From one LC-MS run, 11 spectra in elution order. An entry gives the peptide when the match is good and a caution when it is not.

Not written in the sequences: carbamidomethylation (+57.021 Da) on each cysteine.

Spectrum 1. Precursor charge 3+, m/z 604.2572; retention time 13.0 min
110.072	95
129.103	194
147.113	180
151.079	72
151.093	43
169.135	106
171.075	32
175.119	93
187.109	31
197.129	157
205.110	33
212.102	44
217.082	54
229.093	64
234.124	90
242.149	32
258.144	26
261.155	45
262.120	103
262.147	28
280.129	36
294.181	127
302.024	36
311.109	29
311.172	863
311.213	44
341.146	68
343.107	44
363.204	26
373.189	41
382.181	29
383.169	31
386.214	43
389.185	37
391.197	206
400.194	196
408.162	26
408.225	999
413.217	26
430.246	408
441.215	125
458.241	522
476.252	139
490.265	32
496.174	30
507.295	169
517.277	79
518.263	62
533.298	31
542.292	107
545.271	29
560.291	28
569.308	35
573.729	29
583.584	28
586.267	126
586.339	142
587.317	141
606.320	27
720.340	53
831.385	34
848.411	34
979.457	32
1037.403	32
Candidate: no reliable match

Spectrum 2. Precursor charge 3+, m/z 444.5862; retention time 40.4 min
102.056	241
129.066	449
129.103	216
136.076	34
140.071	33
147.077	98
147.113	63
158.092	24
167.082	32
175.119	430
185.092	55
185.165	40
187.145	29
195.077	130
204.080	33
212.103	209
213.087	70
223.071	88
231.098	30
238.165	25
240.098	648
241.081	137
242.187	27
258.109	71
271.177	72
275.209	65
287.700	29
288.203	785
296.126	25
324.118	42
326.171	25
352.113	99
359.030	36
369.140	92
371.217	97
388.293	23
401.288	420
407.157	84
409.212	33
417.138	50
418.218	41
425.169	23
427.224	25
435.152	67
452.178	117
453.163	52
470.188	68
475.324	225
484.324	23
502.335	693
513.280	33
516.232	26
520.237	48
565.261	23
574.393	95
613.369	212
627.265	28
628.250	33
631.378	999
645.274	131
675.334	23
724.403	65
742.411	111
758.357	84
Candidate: RLGMGEGGVSKLK (very low)
Annotation:
102.06	E immonium
129.10	y1-H2O
147.11	y1
238.17	y4++
242.19	y2-H2O
287.70	y5++
388.29	y3
475.32	y4
574.39	y5
758.36	b8

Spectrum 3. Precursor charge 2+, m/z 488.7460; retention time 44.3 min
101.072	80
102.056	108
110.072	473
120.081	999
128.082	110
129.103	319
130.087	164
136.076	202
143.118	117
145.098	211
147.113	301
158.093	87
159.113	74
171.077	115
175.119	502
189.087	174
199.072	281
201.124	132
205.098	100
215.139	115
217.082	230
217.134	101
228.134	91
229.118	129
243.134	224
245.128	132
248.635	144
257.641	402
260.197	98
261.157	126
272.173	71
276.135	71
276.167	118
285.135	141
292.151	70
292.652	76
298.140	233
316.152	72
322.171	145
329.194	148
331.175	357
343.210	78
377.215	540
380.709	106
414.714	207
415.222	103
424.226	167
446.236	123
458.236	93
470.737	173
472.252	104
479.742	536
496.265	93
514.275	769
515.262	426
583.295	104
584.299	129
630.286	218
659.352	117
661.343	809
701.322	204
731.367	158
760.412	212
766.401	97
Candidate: unidentified

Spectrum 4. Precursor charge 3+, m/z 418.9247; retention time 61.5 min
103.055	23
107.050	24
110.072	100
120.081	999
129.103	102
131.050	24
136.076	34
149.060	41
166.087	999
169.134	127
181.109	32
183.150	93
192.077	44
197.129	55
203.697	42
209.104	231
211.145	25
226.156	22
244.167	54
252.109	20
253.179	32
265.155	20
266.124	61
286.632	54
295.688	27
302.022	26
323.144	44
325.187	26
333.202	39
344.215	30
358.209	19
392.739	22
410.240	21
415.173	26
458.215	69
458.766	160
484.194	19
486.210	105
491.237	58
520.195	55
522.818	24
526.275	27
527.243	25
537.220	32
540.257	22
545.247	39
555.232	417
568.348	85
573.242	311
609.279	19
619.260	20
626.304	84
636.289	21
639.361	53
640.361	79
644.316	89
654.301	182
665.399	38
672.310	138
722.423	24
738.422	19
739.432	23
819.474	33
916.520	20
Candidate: PIKPPGPPINPK (high)
Modified residues: none
Explained intensity: 14%
Annotation:
129.10	y1-H2O
183.15	a2
211.15	b2
226.16	y2-H2O
244.17	y2
295.69	b6++
333.20	y6++
344.22	b7++
358.21	y3
392.74	b8++
410.24	y8++
458.77	y9++
522.82	y10++
568.35	y5
665.40	y6
722.42	y7
819.47	y8
916.52	y9

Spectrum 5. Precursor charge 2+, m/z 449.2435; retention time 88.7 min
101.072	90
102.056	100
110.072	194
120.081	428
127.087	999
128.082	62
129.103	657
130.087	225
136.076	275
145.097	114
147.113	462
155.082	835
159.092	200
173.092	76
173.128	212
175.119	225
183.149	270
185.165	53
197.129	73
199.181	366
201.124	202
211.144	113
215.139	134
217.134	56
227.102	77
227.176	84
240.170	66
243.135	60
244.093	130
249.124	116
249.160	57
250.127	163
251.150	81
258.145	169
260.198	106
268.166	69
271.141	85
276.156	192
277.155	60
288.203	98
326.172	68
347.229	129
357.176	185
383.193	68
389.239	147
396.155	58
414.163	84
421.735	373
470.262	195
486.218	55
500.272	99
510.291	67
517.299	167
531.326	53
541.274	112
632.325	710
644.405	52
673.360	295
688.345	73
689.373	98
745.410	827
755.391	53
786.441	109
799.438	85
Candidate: no peptide assigned

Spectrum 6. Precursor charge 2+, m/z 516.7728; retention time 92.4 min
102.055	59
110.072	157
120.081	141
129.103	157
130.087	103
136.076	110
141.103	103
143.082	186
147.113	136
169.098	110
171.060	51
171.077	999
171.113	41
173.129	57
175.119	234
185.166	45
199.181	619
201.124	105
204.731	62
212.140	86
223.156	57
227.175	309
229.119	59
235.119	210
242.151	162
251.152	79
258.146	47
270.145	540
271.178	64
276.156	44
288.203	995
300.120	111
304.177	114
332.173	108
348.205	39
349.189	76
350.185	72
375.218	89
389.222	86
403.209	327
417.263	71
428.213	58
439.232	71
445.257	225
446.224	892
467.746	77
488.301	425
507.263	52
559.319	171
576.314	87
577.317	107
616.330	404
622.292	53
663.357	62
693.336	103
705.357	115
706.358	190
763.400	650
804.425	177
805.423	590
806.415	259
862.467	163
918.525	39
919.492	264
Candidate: unassigned

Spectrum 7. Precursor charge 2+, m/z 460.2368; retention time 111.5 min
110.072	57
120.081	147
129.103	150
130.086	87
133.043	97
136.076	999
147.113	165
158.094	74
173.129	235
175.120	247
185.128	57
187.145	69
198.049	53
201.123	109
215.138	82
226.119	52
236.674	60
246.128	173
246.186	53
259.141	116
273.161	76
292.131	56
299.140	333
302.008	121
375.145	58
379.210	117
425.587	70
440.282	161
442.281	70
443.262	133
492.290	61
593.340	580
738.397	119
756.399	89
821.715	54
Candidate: YYTLFGR (high)
Modified residues: none
Explained intensity: 56%
Annotation:
120.08	F immonium
136.08	Y immonium
158.09	y1-NH3
175.12	y1
187.15	int TL-CO
215.14	int TL
299.14	a2
379.21	y3
492.29	y4
593.34	y5
738.40	y6-H2O
756.40	y6

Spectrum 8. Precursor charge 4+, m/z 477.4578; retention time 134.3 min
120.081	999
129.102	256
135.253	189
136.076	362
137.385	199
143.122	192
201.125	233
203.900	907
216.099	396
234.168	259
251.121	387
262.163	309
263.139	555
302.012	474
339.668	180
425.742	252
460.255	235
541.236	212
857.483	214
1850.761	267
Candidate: not identified

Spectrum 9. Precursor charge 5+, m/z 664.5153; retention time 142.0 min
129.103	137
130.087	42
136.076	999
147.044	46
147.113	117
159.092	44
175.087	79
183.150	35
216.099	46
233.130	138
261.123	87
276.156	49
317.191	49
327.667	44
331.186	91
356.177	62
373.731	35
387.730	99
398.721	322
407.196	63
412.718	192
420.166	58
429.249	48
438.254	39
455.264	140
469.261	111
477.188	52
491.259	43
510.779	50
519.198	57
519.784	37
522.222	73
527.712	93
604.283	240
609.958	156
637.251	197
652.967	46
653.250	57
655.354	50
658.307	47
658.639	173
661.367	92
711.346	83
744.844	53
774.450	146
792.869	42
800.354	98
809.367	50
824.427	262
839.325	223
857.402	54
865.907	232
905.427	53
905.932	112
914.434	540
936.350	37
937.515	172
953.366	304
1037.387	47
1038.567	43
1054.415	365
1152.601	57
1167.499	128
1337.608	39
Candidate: no confident match

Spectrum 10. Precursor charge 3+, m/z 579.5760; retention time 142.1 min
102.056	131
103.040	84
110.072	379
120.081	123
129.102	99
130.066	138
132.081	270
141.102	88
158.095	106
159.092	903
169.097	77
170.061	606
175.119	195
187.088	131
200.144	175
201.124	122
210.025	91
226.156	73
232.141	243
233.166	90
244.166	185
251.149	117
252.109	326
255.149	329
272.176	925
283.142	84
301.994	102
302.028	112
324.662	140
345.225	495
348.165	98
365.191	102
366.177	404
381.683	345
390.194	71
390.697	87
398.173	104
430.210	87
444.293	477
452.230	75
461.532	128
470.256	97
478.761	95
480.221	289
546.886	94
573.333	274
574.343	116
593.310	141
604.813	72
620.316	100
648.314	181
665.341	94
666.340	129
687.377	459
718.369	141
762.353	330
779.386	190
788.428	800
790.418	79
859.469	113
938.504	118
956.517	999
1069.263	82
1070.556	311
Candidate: not identified

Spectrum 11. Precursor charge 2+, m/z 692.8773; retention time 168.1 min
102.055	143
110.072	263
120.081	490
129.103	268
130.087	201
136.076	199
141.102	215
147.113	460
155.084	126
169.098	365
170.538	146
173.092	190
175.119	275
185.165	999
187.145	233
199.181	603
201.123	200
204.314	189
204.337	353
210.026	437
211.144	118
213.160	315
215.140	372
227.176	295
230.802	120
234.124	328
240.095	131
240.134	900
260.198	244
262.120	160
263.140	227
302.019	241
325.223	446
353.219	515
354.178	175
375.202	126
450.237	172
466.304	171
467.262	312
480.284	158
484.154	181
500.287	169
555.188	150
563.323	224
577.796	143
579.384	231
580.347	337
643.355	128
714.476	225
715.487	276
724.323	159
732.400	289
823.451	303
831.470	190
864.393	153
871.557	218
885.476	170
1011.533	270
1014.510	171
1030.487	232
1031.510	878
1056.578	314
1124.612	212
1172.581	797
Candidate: VLGTEELYGYLK (high)
Modified residues: none
Explained intensity: 27%
Annotation:
102.06	E immonium
129.10	y1-H2O
130.09	y1-NH3
136.08	Y immonium
147.11	y1
185.17	a2
213.16	b2
260.20	y2
353.22	b4-H2O
480.28	y4
577.80	y10-H2O++
643.36	y5
885.48	y7
1014.51	y8
1172.58	y10

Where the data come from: The sample was sourced from Homo sapiens. Left ventricular myocardial biopsies from patients with aortic valve stenosis, mitral valve regurgitation and healthy donor hearts were profiled by label-free proteomics to find disease- and sex-specific protein changes. Individual samples were measured on an Orbitrap Fusion, and a pooled reference peptide mix from all groups was measured on a Q Exactive HF-X. Sample details: run type: pooled QC; method: Q Exactive HF-X, label-free data-dependent acquisition, unfractionated. Enzymatic digestion was performed using trypsin. Frag. method: HCD.